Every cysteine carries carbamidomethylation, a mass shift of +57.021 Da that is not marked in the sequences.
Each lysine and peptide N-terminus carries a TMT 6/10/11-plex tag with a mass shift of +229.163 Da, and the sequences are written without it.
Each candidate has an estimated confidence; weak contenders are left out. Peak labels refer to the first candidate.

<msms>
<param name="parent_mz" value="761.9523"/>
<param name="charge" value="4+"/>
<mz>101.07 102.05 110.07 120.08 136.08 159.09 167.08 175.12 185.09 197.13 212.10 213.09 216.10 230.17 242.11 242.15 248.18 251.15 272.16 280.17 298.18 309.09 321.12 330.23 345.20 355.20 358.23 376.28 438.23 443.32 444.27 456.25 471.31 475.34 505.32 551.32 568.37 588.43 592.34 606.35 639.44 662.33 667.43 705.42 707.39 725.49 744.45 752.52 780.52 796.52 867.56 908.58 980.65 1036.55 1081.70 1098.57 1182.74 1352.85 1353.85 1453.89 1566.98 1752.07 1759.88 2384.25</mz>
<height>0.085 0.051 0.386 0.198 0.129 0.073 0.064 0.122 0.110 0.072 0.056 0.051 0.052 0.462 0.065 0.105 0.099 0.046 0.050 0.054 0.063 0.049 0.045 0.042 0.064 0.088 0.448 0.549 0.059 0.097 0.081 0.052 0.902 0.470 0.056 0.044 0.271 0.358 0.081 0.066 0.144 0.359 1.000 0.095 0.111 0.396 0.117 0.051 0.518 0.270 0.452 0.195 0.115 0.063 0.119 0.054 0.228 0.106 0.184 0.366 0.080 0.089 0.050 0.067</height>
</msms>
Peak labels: 101.07 immonium Q; 110.07 immonium H; 167.08 int(PS-H2O); 185.09 int(PS); 197.13 int(PV); 216.10 int(TN); 230.17 cleaved tag; 242.11 int(GPS); 242.15 int(LQ); 251.15 int(HL); 272.16 int(LTG); 280.17 int(PSL-H2O); 298.18 int(PSL); 330.23 a1; 355.20 int(GPSL); 358.23 b1; 376.28 y1; 443.32 a2; 456.25 int(PSLTG); 471.31 b2; 475.34 y2; 568.37 b3; 588.43 y3; 639.44 a4; 667.43 b4; 725.49 y4; 752.52 a5; 780.52 b5; 796.52 y5; 867.56 y6; 908.58 b6; 980.65 y7; 1081.70 y8; 1182.74 y9; 1352.85 y11; 1453.89 y12; 1566.98 y13
Best hit: QIPVLQTNNGPSLTGLTTIAAHLVK, probability 99%
PTMs: only the fixed ones
Calculated monoisotopic mass: 3043.7800 Da
Cleavages seen: 18 of 24
Protein: Eukaryotic translation elongation factor 1 epsilon-1 (EEF1E1, O43324)
Residues: 29-53
Taxon: Homo sapiens
Measured neutral mass: 3043.780 Da
Order taken from the database: T7-S12, G15-L16

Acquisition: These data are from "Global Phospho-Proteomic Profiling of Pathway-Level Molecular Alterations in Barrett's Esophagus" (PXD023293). The sample comes from Homo sapiens. Recorded for this sample: material: esophageal biopsy; multiplexed: Barrett's esophagus, paired adjacent normal and non-Barrett's control biopsies. The sample was digested using trypsin. The mass spectrometer used for acquisition was Q Exactive HF-X. Multiply charged fragments may be listed at their singly charged m/z, since the data were charge-deconvoluted.